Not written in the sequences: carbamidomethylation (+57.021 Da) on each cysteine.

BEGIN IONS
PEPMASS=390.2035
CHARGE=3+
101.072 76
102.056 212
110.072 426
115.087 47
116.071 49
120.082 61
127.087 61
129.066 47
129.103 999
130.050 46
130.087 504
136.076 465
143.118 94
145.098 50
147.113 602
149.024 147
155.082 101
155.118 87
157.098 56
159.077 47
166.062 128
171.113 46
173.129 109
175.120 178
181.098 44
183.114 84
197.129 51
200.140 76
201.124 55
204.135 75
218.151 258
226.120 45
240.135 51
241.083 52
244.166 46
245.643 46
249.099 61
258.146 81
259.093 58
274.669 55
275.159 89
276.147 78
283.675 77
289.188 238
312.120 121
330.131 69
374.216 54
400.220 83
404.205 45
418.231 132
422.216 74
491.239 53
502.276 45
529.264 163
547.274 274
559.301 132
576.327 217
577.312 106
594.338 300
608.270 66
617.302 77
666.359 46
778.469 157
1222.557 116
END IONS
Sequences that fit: {"(fo)-HKQSLEEAAK": "90%"}
Mods: formylation on the N-terminus
Calculated mass: 1167.5884 Da
Backbone bonds with an ion: 7 of 9
Protein: Desmoplakin (Dsp, E9Q557)
Protein positions: 1321-1330
Taxon: Mus musculus
Stretches of unproven order: K2-Q3, S4-L5
Identified fragments: y1 (147.113), y2 (218.151), y3 (289.188), y3²⁺ (145.098), y4 (418.231), y5 (547.274), y9²⁺ (502.276), b1 (166.062), b3 (422.216), y1-H2O (129.103), y1-NH3 (130.087), y2-H2O (200.140), y2-NH3 (201.124), y4-H2O (400.220), y5-H2O (529.264), b2-H2O (276.147), b3-H2O (404.205), b4-H2O (491.239), internal-EEA-H2O (312.120), internal-EEA (330.131), immonium Q (101.072), immonium E (102.056), immonium H (110.072)

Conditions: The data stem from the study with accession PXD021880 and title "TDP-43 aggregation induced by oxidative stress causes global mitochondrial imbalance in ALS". The sample material stems from Mus musculus. Enzymatic digestion was performed using trypsin. The mass spectrometer was Q Exactive HF. Where isotope peaks gave a fragment's charge, it was converted to its singly charged m/z.